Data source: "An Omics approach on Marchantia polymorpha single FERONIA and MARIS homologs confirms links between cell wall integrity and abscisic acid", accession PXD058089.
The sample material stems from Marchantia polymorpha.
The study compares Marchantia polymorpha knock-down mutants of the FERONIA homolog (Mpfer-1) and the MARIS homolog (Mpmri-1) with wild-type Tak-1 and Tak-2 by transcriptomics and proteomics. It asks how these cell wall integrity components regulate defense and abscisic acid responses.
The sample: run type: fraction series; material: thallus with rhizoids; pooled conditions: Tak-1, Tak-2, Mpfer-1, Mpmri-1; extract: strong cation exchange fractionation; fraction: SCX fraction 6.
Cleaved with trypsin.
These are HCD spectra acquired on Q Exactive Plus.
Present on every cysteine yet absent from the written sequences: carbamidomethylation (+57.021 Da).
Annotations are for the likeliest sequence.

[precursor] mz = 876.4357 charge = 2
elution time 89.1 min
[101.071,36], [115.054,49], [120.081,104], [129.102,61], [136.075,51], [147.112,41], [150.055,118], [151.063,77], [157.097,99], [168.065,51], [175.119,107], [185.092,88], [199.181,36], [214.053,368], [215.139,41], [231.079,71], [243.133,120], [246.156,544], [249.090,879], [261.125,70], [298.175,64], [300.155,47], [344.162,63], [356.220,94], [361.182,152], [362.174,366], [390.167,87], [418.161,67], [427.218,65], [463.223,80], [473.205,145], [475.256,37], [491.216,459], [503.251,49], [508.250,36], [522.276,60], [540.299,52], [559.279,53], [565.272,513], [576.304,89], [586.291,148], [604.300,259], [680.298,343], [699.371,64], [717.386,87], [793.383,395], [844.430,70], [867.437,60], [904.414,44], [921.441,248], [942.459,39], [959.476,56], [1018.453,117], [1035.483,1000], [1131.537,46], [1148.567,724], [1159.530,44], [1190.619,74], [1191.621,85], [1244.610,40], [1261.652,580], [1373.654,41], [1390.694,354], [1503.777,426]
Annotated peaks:
mz,ion
175.12,y1 +R
246.16,y2 +A
361.18,y3 +D
508.25,y4 +F
565.27,y5 +G
680.30,y6 +D
793.38,y7 +L
921.44,y8 +Q
1035.48,y9 +N
1148.57,y10 +L
1261.65,y11 +L
1390.69,y12 +E
1503.78,y13 +L
249.09,b2 +TM(ox)
362.17,b3 +L
491.22,b4 +E
604.30,b5 +L
717.39,b6 +L
959.48,b8 +NQ
1244.61,b11 +LDG
904.41,y8-NH3
1018.45,y9-NH3
1131.54,y10-NH3
185.09,b2-CH4SO
231.08,b2-H2O
298.18,b3-CH4SO
344.16,b3-H2O
427.22,b4-CH4SO
473.21,b4-H2O
540.30,b5-CH4SO
586.29,b5-H2O
699.37,b6-H2O
942.46,b8-NH3
463.22,a4
576.30,a5
844.43,p-CH4SO 2+
215.14,internal LE-CO
243.13,internal LE
261.13,internal M(ox)L
356.22,internal LEL
390.17,internal M(ox)LE
503.25,internal M(ox)LEL
101.07,imm. Q
120.08,imm. F
Likeliest peptide: TM(ox)LELLNQLDGFDAR
Chance of being right: 99%
Alternative assignments: none
Theoretical neutral mass: 1750.8560 Da | Precursor error: +0.5 ppm | Intensity explained: 86% | Cleavages seen: 13 of 14 | Organism: Marchantia polymorpha | Neutral mass: 1750.857 Da | Stretches of unproven order: T1-M2